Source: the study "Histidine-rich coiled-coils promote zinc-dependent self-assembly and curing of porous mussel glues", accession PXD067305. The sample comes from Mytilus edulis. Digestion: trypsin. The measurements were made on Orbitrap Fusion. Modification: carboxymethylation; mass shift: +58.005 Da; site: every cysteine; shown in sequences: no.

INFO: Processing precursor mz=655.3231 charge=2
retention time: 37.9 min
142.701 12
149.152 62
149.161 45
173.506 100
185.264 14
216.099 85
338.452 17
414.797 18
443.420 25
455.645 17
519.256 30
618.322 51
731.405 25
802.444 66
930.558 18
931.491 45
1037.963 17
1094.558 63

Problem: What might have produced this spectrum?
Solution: SQYEALVETNR
Confidence: 99%
Also possible: none in contention

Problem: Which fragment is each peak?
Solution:
mz,ion
216.099,b2
519.256,y4
618.322,y5
731.405,y6
802.444,y7
931.491,y8
1094.558,y9

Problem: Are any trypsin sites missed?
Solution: Missed sites: 0.

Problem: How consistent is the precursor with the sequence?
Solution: Calculated m/z 655.3228 implies an error of +0.5 ppm.